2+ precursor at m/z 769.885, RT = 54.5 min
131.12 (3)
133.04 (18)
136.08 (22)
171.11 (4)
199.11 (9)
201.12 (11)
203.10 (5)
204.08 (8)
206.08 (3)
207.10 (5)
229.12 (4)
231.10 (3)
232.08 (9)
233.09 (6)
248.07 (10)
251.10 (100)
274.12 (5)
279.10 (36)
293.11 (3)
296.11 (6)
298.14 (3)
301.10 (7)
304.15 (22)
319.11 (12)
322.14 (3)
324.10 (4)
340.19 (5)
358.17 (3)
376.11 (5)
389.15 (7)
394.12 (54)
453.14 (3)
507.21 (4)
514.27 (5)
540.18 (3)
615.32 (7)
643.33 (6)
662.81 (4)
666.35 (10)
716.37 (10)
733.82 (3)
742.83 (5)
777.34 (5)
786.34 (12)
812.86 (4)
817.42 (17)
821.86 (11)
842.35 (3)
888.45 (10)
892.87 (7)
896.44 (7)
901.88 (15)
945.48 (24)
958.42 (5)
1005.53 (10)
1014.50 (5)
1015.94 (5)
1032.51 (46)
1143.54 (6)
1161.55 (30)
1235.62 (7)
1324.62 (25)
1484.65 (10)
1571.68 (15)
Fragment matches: no ion series assigned
Putative IDs: unknown
Measured neutral mass: 1537.755 Da

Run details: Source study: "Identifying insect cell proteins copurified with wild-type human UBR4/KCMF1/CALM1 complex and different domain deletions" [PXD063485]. Taxon: Trichoplusia ni. Conditions of this sample: strain: High Five cells; material: purified recombinant human UBR4/KCMF1/CALM1 complex with copurified insect proteins; extract: HisTrap affinity and size-exclusion purification. The proteins underwent Asp-N digestion. The instrument in this experiment was Orbitrap Exploris 480; ions were fragmented by HCD.